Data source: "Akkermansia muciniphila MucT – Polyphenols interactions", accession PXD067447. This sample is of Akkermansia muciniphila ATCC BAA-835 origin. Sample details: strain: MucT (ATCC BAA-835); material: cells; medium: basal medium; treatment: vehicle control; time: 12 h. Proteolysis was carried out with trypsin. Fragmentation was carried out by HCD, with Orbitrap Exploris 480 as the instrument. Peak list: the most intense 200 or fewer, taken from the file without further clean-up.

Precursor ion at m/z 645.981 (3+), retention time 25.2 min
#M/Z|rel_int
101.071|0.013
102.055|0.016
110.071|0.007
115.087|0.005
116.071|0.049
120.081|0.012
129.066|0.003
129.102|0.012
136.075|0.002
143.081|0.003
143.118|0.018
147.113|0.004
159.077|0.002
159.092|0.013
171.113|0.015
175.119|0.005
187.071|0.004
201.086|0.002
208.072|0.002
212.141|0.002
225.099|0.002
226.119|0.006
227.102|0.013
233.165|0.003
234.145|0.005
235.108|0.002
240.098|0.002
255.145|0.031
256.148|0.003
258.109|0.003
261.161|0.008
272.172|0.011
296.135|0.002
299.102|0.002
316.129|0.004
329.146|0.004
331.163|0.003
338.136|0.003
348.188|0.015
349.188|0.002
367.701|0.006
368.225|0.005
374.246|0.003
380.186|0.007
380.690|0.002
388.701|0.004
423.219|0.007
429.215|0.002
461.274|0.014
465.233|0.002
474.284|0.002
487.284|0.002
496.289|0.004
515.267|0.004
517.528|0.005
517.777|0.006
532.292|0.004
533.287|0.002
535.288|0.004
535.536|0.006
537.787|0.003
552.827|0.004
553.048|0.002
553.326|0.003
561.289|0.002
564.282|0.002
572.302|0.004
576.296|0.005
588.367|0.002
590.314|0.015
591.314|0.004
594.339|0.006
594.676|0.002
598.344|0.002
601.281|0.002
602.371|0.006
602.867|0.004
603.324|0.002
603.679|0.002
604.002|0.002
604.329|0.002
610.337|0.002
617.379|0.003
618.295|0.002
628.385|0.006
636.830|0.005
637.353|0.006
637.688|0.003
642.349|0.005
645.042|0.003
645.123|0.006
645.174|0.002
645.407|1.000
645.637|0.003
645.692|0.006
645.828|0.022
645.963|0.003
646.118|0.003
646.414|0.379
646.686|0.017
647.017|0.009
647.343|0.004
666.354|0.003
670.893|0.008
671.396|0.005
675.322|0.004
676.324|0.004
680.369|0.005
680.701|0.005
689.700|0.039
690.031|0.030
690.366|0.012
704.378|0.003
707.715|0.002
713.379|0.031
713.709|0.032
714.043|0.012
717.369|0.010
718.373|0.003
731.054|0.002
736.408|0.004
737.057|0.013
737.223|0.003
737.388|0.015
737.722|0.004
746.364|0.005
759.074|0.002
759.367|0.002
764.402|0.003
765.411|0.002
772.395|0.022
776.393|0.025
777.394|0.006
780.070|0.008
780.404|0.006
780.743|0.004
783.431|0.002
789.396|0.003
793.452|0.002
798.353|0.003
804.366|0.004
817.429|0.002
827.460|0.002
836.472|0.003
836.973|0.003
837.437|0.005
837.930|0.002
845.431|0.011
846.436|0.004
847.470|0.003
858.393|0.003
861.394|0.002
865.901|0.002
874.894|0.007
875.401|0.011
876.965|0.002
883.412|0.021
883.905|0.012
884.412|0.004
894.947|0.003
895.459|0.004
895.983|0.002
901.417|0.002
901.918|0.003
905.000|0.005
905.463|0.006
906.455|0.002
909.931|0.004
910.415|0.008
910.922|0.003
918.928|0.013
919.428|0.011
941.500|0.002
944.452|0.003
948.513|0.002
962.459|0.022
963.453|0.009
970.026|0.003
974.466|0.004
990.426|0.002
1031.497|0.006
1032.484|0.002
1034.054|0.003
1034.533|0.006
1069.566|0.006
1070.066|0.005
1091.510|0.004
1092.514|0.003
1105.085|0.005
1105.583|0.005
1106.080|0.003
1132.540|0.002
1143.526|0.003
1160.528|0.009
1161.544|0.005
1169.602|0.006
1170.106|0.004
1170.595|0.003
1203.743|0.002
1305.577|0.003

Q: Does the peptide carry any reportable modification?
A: Modifications to report: none.

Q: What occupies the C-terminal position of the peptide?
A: Lysine, written K.

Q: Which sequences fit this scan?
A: VAFRENQEGEWEINSK
ID confidence: confident, 99%

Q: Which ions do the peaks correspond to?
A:
101.071: imm Q
102.055: imm E
120.081: imm F
129.102: y1-18
143.118: a2
147.113: y1
159.092: imm W
171.113: b2
234.145: y2
331.163: y3-17
348.188: y3
349.188: y3 isotope
380.186: y6-17(2+)
380.690: y6-17(2+) isotope
388.701: y6(2+)
423.219: b7(2+)
429.215: internal WEI
461.274: y4
474.284: b4
572.302: y5-18
590.314: y5
591.314: y5 isotope
601.281: y10-18(2+)
603.324: b5
717.369: b6
718.373: b6 isotope
759.367: y6-17
776.393: y6
777.394: y6 isotope
817.429: a7
845.431: b7
846.436: b7 isotope
874.894: y14-17(2+)
875.401: y14-17(2+) isotope
883.412: y14(2+)
909.931: y15-18(2+)
910.415: y15-17(2+)
910.922: y15-17(2+) isotope
918.928: y15(2+)
919.428: y15(2+) isotope
944.452: y8-18
962.459: y8
974.466: b8
1031.497: b9
1091.510: y9
1092.514: y9 isotope
1132.540: a10
1160.528: b10

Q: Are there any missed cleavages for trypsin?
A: 1, C-terminal to R4.